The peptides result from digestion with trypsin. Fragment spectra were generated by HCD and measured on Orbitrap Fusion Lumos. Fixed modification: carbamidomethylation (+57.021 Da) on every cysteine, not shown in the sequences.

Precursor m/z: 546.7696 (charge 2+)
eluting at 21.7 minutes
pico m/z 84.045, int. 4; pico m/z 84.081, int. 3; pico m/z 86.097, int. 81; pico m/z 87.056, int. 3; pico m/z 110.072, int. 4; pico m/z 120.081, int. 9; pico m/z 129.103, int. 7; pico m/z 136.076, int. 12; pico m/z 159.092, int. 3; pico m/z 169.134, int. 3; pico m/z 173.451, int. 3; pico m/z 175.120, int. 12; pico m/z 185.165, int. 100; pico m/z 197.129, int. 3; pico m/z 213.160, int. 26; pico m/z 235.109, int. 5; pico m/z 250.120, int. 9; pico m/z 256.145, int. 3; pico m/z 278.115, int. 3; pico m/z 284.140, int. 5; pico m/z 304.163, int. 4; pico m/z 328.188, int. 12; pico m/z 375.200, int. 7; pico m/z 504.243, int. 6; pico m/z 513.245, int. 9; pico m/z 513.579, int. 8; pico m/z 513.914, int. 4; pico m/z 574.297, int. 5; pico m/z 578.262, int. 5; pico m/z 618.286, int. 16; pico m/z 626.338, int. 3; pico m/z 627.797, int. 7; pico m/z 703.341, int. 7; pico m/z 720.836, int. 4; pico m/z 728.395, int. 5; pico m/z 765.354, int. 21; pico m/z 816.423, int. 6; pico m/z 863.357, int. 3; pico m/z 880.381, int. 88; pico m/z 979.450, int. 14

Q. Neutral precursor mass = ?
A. 1091.525 Da, found by subtracting 1.00728 from the m/z and multiplying the difference by 2.

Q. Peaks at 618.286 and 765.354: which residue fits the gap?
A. A difference of 147.068 is observed; it matches phenylalanine (F), residue mass 147.068.

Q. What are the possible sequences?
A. IVDFNEAER [99%]

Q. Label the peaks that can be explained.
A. {"175.120": "y1", "304.163": "y2", "375.200": "y3", "504.243": "y4", "618.286": "y5", "765.354": "y6", "880.381": "y7", "979.450": "y8", "213.160": "b2", "328.188": "b3", "863.357": "y7-NH3", "185.165": "a2", "84.045": "E-H2O immonium", "86.097": "L/I immonium", "87.056": "N immonium", "120.081": "F immonium"}